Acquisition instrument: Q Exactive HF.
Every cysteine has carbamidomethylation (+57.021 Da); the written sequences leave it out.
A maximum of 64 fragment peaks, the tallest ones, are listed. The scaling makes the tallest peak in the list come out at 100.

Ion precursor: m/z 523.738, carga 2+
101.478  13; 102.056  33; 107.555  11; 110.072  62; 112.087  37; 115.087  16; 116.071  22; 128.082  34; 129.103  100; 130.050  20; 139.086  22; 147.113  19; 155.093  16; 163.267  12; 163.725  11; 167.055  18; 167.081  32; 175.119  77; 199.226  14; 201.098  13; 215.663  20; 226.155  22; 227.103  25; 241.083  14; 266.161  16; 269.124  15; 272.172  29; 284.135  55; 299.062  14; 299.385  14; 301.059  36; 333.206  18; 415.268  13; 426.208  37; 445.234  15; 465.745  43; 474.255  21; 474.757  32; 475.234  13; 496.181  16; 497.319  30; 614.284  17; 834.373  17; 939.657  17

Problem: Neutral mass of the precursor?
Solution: Mass (neutral) 1045.461 Da, computed as (m/z − 1.00728) × 2.

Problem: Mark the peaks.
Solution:
y(1)+ +R	175.119
y(2)+ +P	272.172
b(2)+ +PE	227.103
b(3)+ +G	284.135
y(9)-H3PO4++	426.208
precursor-H3PO4++	474.757
int(GGPG)	269.124
imm. E	102.056
imm. R-NH3	112.087

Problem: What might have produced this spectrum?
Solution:
- PEGGPGLS(+79.97)PR | 0.99